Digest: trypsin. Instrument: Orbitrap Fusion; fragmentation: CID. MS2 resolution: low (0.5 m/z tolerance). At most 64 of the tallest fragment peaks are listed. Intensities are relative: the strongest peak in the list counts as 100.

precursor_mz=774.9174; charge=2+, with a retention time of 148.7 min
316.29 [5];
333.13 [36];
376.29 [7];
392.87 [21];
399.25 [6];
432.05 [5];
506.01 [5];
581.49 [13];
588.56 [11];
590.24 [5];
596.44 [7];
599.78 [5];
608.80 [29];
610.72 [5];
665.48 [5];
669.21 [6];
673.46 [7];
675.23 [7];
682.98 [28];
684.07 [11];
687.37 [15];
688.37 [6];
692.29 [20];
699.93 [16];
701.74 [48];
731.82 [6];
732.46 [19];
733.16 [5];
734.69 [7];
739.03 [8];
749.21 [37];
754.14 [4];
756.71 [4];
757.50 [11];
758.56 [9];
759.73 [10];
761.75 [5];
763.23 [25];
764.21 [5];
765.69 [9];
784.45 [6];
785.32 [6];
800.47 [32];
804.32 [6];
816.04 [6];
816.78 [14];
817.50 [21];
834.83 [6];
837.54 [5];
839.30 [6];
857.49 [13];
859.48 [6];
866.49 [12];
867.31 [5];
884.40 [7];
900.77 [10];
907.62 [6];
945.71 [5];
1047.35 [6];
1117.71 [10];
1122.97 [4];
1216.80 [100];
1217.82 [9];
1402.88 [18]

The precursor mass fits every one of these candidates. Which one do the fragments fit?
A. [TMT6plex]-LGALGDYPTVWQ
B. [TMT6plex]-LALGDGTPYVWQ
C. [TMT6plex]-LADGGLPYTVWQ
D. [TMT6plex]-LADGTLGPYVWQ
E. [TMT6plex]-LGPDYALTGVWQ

D, peptide [TMT6plex]-LADGTLGPYVWQ. How many b and y ions match? 6 for A, 8 for B, 6 for C, 10 for D and 6 for E.

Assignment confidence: firm
Fragment assignments: 333.13: y2+ | 692.29: y5+ | 749.21: y6+ | 687.37: b5+ | 800.47: b6+ | 857.49: b7+ | 1117.71: b9+ | 1216.80: b10+ | 1402.88: b11+ | 675.23: y5-NH3+ | 765.69: precursor-H2O++ | 688.37: b5+ iso1 | 1217.82: b10+ iso1